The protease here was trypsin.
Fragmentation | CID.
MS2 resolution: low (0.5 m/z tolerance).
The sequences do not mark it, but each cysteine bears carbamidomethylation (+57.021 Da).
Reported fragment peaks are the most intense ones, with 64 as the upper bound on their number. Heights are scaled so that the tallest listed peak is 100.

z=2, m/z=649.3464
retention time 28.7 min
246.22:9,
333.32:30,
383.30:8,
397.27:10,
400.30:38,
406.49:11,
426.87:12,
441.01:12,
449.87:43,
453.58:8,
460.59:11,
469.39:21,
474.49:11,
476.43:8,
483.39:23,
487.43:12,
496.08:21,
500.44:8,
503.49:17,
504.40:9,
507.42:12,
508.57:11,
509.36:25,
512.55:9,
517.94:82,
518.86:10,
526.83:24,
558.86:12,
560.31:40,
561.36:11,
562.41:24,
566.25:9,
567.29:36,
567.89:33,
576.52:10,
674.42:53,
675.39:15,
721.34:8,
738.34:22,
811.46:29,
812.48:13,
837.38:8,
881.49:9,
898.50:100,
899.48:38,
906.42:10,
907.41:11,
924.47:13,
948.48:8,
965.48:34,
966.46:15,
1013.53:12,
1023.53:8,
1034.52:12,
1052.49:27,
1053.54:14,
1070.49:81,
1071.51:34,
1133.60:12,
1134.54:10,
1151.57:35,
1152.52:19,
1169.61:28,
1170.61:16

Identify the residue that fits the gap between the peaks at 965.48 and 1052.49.
It works out to 87.01, which fits serine (S) (residue mass 87.03).

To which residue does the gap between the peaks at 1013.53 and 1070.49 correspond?
The two peaks differ by 56.96; this matches glycine (G), residue mass 57.02.

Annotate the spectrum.
246.22 is y2+; 333.32 is y3+; 400.30 is b4+; 449.87 is y9++; 507.42 is y10++; 560.31 is y6+; 561.36 is y6+ M+1; 674.42 is y7+; 675.39 is y7+ M+1; 721.34 is b7-NH3+; 738.34 is b7+; 811.46 is y8+; 812.48 is y8+ M+1; 881.49 is y9-NH3+; 898.50 is y9+; 899.48 is y9+ M+1; 948.48 is b10-NH3+; 965.48 is b10+; 966.46 is b10+ M+1; 1013.53 is y10+; 1034.52 is b11-H2O+; 1052.49 is b11+; 1070.49 is y11+; 1071.51 is y11+ M+1; 1133.60 is b12-H2O+; 1151.57 is b12+; 1169.61 is y12+; 1170.61 is y12+ M+1

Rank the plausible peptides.
KVGDSHNGGISVK - high